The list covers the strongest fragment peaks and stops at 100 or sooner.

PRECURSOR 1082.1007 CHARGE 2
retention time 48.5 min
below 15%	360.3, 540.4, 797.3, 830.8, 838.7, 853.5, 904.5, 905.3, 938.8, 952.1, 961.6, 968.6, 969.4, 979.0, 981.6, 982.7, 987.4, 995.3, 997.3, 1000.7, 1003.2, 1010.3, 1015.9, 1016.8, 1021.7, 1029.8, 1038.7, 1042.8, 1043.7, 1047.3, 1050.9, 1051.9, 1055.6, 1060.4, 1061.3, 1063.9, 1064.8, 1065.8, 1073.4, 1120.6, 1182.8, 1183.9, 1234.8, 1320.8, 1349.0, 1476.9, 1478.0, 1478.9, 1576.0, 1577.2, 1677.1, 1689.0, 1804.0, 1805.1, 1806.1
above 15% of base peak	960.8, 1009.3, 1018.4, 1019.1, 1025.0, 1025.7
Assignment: DLGALTVGVVTRPFTFEGRK
Confidence: 90%
PTMs: none; Formula: C98H159N27O28; Calculated mass: 2162.1848 Da; Mass error: +1.0 ppm; Matched intensity: 26%; Backbone bonds with an ion: 4 of 19; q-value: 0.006; Protein: Cell division protein FtsZ (ftsZ, P17865); Location: 123-142; Taxon: Bacillus subtilis; Measured neutral mass: 2162.187 Da
Assignments: y19++ (1025.0); b19++ (1009.3); y19-H2O++ (1015.9); b17 (1804.0); b17 isotope (1805.1); y13-NH3 (1476.9); y8 (981.6); b12 (1182.8); y13-NH3 isotope (1478.0); y8 isotope (982.7); y3 (360.3); b12 isotope (1183.9)

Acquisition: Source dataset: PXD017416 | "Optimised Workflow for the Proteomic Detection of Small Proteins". Sample species: Bacillus subtilis subsp. subtilis str. 168. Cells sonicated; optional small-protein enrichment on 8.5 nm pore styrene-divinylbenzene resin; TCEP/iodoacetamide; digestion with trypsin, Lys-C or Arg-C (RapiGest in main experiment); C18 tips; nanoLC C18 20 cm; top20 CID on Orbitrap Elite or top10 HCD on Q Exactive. Sample conditions: strain: 168 trp+; material: cells (intracellular proteins); extract: Lys-C digest; method: LTQ Orbitrap Elite, CID. Cleavage enzyme: trypsin. The fragmentation method was CID. Low-resolution MS/MS; allow 0.5 m/z on fragment masses.